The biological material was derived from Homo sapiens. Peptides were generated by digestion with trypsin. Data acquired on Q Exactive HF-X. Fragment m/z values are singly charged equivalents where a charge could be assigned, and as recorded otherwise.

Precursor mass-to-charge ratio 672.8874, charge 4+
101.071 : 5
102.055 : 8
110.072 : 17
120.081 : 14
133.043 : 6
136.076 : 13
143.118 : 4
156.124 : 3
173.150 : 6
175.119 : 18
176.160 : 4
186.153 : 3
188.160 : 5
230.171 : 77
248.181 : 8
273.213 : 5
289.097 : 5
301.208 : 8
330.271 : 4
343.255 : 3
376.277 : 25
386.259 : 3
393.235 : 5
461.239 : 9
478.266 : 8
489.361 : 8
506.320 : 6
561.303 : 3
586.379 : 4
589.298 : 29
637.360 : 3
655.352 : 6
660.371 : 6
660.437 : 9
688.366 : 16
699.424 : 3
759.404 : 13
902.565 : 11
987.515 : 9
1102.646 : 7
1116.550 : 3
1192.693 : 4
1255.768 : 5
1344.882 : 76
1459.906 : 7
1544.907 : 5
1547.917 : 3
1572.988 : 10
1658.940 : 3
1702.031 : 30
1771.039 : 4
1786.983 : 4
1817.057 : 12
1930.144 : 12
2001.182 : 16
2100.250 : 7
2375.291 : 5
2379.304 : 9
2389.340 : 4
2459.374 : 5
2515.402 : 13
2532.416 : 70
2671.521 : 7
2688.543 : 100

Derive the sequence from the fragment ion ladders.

In neutral form, the 4+ precursor at m/z 672.8874 has a mass of 2687.520 Da.

The y series is read from the C-terminus and starts from water plus a proton (19.018):
y1 175.119: +156.101 = R
y3 660.437: +485.318 = possibly K(+229.16) + Q (order not shown)
y5 902.565: +242.128 = possibly E + L/I (order not shown)
y7 1102.646: +200.081 = possibly A + E (order not shown)
y8 1459.906: +357.260 = K(+229.16)
y9 1572.988: +113.082 = L/I
y10 1702.031: +129.043 = E
y11 1817.057: +115.026 = D
y12 1930.144: +113.087 = L/I
y13 2001.182: +71.038 = A
y14 2100.250: +99.068 = V
What is left from the last y ion to MH+: 588.28 = unidentified residues

Here is the b series, read from the N-terminus and starting from a proton (1.007):
b1 301.208: +300.201 = A with the terminal +229.16
b2 461.239: +160.031 = C(+57.02)
b3 589.298: +128.059 = Q
b4 688.366: +99.068 = V
b5 759.404: +71.038 = A
b7 987.515: +228.111 = possibly D + L/I, or E + V, or M + P (order not shown)
b8 1116.550: +129.035 = E
b? 1786.983: +670.433 = unidentified residues

Result: (tmt)-AC(cam)QVALDELK(tmt)<gap 200.081><gap 242.128><gap 485.318>R, incomplete where a mass is shown. L stands for leucine or isoleucine, which have the same mass.

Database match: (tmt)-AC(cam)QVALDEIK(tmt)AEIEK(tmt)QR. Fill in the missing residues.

200.081 Da is AE, whose residues add up to 200.080.
242.128 Da is IE, whose residues add up to 242.127.
485.318 Da is K(tmt)Q, whose residues add up to 485.316.
Calculated mass 2687.525 Da; observed 2687.520 Da.

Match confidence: 0.99
Interpreted peaks: 101.07 = imm(Q) | 102.06 = imm(E) | 133.04 = imm(C(cam)) | 175.12 = y1 | 230.17 = whole tag | 273.21 = a1 | 301.21 = b1 | 461.24 = b2 | 561.30 = a3 | 589.30 = b3 | 660.37 = a4 | 660.44 = y3 | 688.37 = b4 | 759.40 = b5 | 902.57 = y5 | 987.52 = b7 | 1102.65 = y7 | 1116.55 = b8 | 1459.91 = y8 | 1572.99 = y9 | 1702.03 = y10 | 1786.98 = b12 | 1817.06 = y11 | 1930.14 = y12 | 2001.18 = y13 | 2100.25 = y14 | 2688.54 = precursor